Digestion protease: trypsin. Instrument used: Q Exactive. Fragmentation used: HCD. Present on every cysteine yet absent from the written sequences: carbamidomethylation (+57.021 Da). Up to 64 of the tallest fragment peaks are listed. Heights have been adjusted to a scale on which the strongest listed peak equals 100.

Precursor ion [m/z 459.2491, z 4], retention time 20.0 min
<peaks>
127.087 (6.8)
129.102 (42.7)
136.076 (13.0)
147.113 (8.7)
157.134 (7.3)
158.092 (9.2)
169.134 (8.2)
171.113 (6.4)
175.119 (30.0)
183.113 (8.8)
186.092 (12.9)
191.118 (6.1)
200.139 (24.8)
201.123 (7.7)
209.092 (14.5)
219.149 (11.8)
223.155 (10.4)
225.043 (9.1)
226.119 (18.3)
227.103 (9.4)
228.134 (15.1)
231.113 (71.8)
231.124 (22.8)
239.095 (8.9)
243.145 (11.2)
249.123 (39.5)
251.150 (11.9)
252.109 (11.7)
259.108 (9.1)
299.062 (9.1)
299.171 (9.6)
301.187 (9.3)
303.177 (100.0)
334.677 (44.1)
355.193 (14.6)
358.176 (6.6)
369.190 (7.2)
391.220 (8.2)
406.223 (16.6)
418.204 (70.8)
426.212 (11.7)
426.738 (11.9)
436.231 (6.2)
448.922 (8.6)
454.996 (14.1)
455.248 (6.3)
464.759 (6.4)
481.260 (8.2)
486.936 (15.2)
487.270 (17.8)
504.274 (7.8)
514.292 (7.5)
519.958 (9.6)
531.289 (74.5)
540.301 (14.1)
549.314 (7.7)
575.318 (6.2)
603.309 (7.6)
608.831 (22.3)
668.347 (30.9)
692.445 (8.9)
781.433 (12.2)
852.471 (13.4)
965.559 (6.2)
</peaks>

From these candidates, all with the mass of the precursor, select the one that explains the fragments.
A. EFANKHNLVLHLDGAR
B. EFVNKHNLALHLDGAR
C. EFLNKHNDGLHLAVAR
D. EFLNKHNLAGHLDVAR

B

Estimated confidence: almost certain
Assigned peaks: 303.177 is y3 | 531.289 is y5 | 418.204 is y4 | 334.677 is y6++ | 249.123 is a2 | 668.347 is y6 | 175.119 is y1 | 200.139 is internal NL-CO | 608.831 is y11++ | 487.270 is y13+++ M+1 | 406.223 is y11+++ | 486.936 is y13+++ | 228.134 is internal NL | 454.996 is precursor-NH3++++ | 540.301 is y10++ | 852.471 is y8 | 781.433 is y7 | 251.150 is internal LH | 426.738 is y8++ | 252.109 is internal HN | 426.212 is b7-H2O++ | 243.145 is internal NK | 223.155 is internal LH-CO | 519.958 is y14+++ | 299.171 is internal NLA | 158.092 is y1-NH3 | 259.108 is b2-H2O | 448.922 is y12+++ | 391.220 is y7++ | 369.190 is b6-H2O++ | 358.176 is b3-H2O | 455.248 is precursor-NH3++++ M+1 | 436.231 is internal HNLA | 965.559 is y9